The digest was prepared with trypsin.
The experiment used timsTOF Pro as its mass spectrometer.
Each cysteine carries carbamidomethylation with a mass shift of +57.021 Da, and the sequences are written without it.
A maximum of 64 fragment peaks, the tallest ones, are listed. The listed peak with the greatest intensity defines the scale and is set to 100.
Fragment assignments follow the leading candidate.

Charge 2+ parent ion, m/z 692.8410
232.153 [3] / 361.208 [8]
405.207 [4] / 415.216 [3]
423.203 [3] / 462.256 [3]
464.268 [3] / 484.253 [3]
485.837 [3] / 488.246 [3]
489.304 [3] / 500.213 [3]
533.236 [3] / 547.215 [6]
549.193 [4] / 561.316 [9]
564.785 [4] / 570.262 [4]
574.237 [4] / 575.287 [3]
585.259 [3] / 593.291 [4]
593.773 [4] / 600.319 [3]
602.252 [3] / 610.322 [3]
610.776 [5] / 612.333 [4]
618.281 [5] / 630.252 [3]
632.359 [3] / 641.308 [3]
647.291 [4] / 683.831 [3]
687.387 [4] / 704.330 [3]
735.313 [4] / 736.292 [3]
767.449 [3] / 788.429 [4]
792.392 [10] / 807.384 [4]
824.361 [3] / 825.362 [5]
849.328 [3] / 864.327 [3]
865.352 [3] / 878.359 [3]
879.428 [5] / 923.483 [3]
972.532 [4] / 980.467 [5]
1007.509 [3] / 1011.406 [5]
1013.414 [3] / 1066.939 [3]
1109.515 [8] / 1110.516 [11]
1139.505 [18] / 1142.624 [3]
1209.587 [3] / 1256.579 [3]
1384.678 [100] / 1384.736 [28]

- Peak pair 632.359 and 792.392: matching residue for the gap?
  The step is 160.033; cysteine (C) with carbamidomethylation has residue mass 160.031 and matches it.

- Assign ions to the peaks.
  361.208: y3 | 462.256: y4 | 561.316: y5 | 632.359: y6 | 792.392: y7 | 879.428: y8 | 980.467: y9 | 1109.515: y10 | 1256.579: y11 | 405.207: b3 | 593.291: b5 | 824.361: b7 | 1139.505: b10 | 570.262: b10 2+ | 488.246: b4-H2O | 575.287: b5-H2O | 735.313: b6-H2O | 736.292: b6-NH3 | 610.776: b11-H2O 2+ | 683.831: p-H2O 2+ | 1384.678: p | 415.216: int. VTDV

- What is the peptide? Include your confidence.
  KFETSCAVTDVK (99%)

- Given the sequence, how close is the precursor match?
  Theoretical m/z = 692.8425, thus error = -2.1 ppm.

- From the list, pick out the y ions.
  y3, y4, y5, y6, y7, y8, y9, y10 and y11.